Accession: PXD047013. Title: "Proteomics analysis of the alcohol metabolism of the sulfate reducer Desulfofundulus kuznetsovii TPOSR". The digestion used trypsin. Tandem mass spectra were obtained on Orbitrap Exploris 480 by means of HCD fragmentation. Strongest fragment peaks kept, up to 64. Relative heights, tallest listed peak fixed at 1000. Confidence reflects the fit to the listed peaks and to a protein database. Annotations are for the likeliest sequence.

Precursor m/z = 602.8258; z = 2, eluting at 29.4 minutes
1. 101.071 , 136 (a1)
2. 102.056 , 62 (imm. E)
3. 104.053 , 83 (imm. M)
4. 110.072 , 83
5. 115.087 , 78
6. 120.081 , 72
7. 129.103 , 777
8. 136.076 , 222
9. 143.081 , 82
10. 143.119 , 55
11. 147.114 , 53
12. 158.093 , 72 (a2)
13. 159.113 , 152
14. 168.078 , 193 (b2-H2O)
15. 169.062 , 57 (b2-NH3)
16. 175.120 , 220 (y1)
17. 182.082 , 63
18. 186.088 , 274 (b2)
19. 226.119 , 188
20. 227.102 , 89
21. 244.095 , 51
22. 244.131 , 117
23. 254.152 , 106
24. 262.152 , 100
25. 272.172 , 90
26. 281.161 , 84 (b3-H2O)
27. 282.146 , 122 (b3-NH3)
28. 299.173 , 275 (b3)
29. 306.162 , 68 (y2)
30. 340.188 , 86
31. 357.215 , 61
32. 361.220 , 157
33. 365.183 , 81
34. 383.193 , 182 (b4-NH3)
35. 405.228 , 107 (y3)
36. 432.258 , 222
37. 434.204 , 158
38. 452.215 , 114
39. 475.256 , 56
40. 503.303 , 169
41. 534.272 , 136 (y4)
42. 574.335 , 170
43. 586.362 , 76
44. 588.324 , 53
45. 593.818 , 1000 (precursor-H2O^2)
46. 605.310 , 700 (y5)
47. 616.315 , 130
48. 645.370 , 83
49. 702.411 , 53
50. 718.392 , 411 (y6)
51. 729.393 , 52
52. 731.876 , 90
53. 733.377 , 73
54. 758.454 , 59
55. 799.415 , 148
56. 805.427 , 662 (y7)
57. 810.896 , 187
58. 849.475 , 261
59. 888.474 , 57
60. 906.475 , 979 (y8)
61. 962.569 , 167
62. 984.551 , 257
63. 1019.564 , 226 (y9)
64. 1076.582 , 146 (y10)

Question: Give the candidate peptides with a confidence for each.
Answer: {"QGITSIAEVMR": "very strong"}

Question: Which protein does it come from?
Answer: Type II secretion system protein GspE (GFC01_07600, A0A6N7IRM5, Desulfofundulus thermobenzoicus), residues 549 to 559 (other genes whose proteins hold it: 1).

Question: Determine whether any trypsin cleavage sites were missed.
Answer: None were missed.